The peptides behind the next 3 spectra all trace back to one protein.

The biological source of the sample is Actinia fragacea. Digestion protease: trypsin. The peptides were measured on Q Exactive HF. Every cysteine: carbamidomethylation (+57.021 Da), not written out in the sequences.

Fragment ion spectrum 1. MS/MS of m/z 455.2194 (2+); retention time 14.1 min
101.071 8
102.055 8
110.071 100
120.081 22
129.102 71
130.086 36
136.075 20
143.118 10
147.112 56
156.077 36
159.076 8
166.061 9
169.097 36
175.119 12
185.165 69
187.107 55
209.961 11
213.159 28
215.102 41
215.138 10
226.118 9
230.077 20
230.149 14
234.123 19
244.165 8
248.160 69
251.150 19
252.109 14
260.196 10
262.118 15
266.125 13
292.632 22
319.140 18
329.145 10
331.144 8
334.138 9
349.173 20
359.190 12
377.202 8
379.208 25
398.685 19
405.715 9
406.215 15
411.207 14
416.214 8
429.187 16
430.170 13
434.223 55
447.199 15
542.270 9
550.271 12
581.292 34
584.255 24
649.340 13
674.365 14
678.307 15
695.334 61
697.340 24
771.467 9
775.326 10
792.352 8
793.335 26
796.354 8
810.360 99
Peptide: VDNFGETK, 99%
Marked peaks:
- 102.055: E immonium
- 120.081: F immonium
- 129.102: y1-H2O
- 130.086: y1-NH3
- 147.112: y1
- 187.107: a2
- 215.102: b2
- 230.077: internal-DN
- 230.149: y2-H2O
- 234.123: internal-NF-CO
- 248.160: y2
- 262.118: internal-NF
- 319.140: internal-NFG
- 329.145: b3
- 334.138: internal-FGE
- 359.190: y3-H2O
- 377.202: y3
- 416.214: y4-H2O
- 434.223: y4
- 581.292: y5
- 678.307: y6-NH3
- 695.334: y6
- 792.352: y7-H2O
- 793.335: y7-NH3
- 810.360: y7

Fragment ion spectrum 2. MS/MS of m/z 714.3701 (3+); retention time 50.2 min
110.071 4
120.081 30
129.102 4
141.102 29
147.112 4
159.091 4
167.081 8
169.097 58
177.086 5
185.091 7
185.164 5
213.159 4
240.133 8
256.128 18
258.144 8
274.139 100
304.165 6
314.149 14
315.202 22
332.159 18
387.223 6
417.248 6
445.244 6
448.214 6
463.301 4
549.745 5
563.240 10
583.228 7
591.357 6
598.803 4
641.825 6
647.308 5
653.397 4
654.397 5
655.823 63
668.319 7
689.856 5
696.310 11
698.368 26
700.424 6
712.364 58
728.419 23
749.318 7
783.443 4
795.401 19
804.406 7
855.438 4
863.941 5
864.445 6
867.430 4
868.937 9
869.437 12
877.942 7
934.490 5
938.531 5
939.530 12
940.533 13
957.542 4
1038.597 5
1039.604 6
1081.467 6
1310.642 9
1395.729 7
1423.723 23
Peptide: VILHQHPPCNNIPSFLPAS, 99%
Marked peaks:
- 110.071: H immonium
- 120.081: F immonium
- 141.102: internal-PA-CO
- 167.081: internal-PS-H2O
- 169.097: internal-PA
- 177.086: y2
- 185.091: internal-PS
- 185.164: a2
- 213.159: b2
- 256.128: y3-H2O
- 274.139: y3
- 314.149: internal-PSF-H2O
- 332.159: internal-PSF
- 387.223: y4
- 445.244: internal-IPSF
- 463.301: b4
- 583.228: internal-PPCNN
- 591.357: b5
- 598.803: b10++
- 647.308: b11-NH3++
- 655.823: b11++
- 696.310: internal-PPCNNI
- 700.424: a6
- 712.364: b12++
- 728.419: b6
- 795.401: b14-H2O++
- 804.406: b14++
- 868.937: b15-H2O++
- 869.437: b15-H2O++ isotope
- 877.942: b15++
- 934.490: b16++
- 1310.642: b11
- 1395.729: a12
- 1423.723: b12

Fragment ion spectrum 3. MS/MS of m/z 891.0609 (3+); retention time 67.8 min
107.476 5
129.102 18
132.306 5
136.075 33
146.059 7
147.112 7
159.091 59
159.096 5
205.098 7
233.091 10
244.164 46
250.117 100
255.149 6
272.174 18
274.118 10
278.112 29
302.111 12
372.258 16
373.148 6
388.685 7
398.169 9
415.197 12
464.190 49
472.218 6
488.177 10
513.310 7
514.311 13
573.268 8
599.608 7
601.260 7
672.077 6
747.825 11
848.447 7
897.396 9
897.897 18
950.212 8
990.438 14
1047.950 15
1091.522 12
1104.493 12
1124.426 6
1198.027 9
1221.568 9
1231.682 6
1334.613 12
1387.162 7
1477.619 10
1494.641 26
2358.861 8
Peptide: NYWLDWGEICNEENAEEFKPK, 99%
Marked peaks:
- 129.102: y1-H2O
- 136.075: Y immonium
- 147.112: y1
- 159.091: W immonium
- 244.164: y2
- 250.117: a2
- 274.118: internal-IC
- 278.112: b2
- 302.111: internal-DW
- 372.258: y3
- 373.148: internal-WGE
- 415.197: internal-WLD
- 464.190: b3
- 472.218: internal-LDWG
- 488.177: internal-DWGE
- 747.825: y12++
- 848.447: y7
- 897.396: y15++
- 897.897: y15++ isotope
- 990.438: y16++
- 1047.950: y17++
- 1091.522: y9
- 1104.493: y18++
- 1334.613: y11
- 1477.619: y12-NH3
- 1494.641: y12

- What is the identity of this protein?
  Failed axon connections homolog (LOC116292858, A0A6P8HM51, Actinia tenebrosa).

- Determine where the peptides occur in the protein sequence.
  VILHQHPPCNNIPSFLPAS (66-84), VDNFGETK (174-181), NYWLDWGEICNEENAEEFKPK (290-310).

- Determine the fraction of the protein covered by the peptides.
  The sequence coverage is 48 of 402 residues, equal to 12%.